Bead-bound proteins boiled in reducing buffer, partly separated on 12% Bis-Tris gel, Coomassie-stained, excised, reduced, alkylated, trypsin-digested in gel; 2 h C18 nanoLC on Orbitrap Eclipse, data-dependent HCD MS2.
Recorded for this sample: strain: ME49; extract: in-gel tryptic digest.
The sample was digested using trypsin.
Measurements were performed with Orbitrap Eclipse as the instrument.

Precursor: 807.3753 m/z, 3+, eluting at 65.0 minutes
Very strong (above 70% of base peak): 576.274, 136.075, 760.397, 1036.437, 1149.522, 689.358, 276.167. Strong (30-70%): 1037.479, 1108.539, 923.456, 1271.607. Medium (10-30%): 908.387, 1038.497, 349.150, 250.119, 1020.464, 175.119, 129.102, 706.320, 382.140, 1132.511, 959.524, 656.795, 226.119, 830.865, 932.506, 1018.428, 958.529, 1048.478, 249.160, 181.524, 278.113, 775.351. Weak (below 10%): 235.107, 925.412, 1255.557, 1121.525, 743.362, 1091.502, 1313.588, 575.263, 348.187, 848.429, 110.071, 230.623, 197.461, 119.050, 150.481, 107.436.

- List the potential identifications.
  EDHPQVSDQLYANYAIGQDTR, probability 99%

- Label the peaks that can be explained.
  {"y(1)": 175.12, "y(2)": 276.17, "y(5)": 576.27, "y(6)": 689.36, "y(7)": 760.40, "y(8)": 923.46, "y(10)": 1108.54, "y(11)": 1271.61, "b(3)": 382.14, "b(6)": 706.32, "b(9)": 1036.44, "b(10)": 1149.52, "b(10)²⁺": 575.26, "b(11)²⁺": 656.80, "b(14)²⁺": 830.87, "y(7)-NH3": 743.36, "b(9)-H2O": 1018.43, "a(10)": 1121.53, "int PQ": 226.12, "int YA": 235.11, "int NY-CO": 250.12, "int NY": 278.11, "int YAN": 349.15, "H immonium": 110.07, "Y immonium": 136.08}

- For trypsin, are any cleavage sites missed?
  None.

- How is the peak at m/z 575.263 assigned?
  m/z 575.263 is b(10)²⁺: the first 10 residues (EDHPQVSDQL), charge 2+.

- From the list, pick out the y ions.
  y1, y2, y5, y6, y7, y8, y10 and y11.